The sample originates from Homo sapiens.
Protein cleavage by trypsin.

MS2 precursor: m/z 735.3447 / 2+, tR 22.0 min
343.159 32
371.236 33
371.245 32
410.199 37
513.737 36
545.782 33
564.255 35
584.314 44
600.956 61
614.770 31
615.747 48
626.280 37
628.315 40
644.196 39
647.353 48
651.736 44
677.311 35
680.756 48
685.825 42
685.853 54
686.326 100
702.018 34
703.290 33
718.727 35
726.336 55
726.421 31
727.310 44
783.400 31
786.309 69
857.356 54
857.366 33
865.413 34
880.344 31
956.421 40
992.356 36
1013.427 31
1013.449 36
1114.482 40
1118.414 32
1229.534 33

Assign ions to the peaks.
371.24 → y3 +PVR
786.31 → y6 +DGY[+79.9663]
857.36 → y7 +A
956.42 → y8 +V
1013.45 → y9 +G
1114.48 → y10 +T
614.77 → y11^2 +N
726.34 → p-H2O^2
343.16 → internal GVAD

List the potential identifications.
LQNTGVADGY[+79.9663]PVR
Probability correct: 99%